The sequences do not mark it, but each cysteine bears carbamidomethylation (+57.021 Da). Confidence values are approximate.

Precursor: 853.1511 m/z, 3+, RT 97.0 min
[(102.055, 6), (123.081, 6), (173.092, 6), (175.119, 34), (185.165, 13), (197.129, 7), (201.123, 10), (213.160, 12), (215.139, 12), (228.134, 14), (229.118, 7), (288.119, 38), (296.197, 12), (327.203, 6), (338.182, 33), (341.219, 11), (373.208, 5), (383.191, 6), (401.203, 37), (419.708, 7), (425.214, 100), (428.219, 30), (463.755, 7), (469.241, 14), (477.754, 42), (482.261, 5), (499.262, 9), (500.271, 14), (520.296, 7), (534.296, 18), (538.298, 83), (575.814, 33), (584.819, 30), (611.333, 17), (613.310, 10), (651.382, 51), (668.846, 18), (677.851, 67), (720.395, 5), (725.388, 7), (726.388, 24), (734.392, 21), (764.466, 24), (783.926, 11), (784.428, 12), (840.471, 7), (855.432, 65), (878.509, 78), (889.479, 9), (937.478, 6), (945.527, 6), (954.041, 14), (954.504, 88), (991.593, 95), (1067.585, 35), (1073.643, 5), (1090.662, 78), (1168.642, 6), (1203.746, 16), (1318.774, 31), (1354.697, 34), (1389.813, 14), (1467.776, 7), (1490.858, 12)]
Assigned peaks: 175.119 (y1 +R); 338.182 (y2 +Y); 425.214 (y3 +S); 538.298 (y4 +L); 651.382 (y5 +L); 764.466 (y6 +L); 878.509 (y7 +N); 991.593 (y8 +I); 1090.662 (y9 +V); 1203.746 (y10 +I); 1318.774 (y11 +D); 1389.813 (y12 +A); 1490.858 (y13 +T); 499.262 (b4); 613.310 (b5 +N); 726.388 (b6 +I); 855.432 (b7 +E); 428.219 (b7++); 954.504 (b8 +V); 477.754 (b8++); 1067.585 (b9 +L); 534.296 (b9++); 1168.642 (b10 +T); 584.819 (b10++); 1354.697 (b12 +AD); 677.851 (b12++); 1467.776 (b13 +I); 734.392 (b13++); 783.926 (b14++ +V); 840.471 (b15++ +I); 954.041 (b17++ +NL); 1073.643 (y9-NH3); 419.708 (b7-NH3++); 937.478 (b8-NH3); 469.241 (b8-NH3++); 575.814 (b10-H2O++); 611.333 (b11-H2O++); 668.846 (b12-H2O++); 725.388 (b13-H2O++); 945.527 (b17-NH3++); 173.092 (internal-TA); 185.165 (internal-VL-CO); 197.129 (internal-LT-H2O); 201.123 (internal-LS); 213.160 (internal-VL); 215.139 (internal-LT); 228.134 (internal-NI); 229.118 (internal-EV); 288.119 (internal-TAD); 327.203 (internal-VIN); 341.219 (internal-INL); 401.203 (internal-LTAD); 102.055 (immonium E); 784.428 (b14++ isotope)
ID: QRVDNIEVLTADIVINLLLSYR
Match probability: 0.99
Modified residues: none
Molecular formula: C114H193N31O35
Monoisotopic mass: 2556.4275 Da
Explained intensity: 95%
From protein: Mitogen-activated protein kinase kinase kinase 5 (MAP3K5, Q99683)
Observed mass: 2556.431 Da

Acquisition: Sample: Homo sapiens. Sample details: tag: FLAG. Digested with trypsin. Ion dissociation was performed by HCD.